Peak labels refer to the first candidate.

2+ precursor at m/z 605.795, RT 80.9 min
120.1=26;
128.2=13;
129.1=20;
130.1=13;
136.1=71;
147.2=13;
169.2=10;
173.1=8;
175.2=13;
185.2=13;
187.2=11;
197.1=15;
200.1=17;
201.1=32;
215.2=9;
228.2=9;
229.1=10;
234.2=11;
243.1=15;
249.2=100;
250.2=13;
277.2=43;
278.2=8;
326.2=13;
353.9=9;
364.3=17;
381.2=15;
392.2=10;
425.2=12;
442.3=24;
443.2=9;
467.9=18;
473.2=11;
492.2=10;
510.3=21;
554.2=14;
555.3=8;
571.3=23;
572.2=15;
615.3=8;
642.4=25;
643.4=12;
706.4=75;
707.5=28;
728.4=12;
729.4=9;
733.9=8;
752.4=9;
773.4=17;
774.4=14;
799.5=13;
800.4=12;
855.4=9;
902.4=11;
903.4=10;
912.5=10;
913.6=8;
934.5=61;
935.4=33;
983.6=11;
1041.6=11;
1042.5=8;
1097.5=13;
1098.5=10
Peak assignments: 147.2 is y1 +K | 234.2 is y2 +S | 381.2 is y3 +F | 510.3 is y4 +E | 706.4 is y6 +PV | 353.9 is y6++ | 934.5 is y7 +C(+125.05) | 467.9 is y7++ | 1097.5 is y8 +Y | 277.2 is b2 +LY | 129.1 is y1-H2O | 249.2 is a2 | 120.1 is immonium F | 136.1 is immonium Y | 707.5 is y6 13C | 935.4 is y7 13C | 1098.5 is y8 13C
Proposed peptide: LYC(+125.05)PVEFSK (prob. 0.99)
Modifications: N-ethylmaleimide on C3; Elemental formula: C57H83N11O16S; Share of listed intensity explained: 49%; Backbone bonds with an ion: 7 of 8; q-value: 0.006; Order not fixed by the main ion series: P4-V5

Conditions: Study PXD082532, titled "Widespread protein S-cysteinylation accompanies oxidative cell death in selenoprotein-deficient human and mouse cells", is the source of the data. The study's record names Homo sapiens and Mus musculus. Sample details: extract: in-gel tryptic digest. enzyme=trypsin. Note that the data were acquired on Orbitrap Fusion Lumos with HCD fragmentation. Fragment tolerance: 0.5 m/z.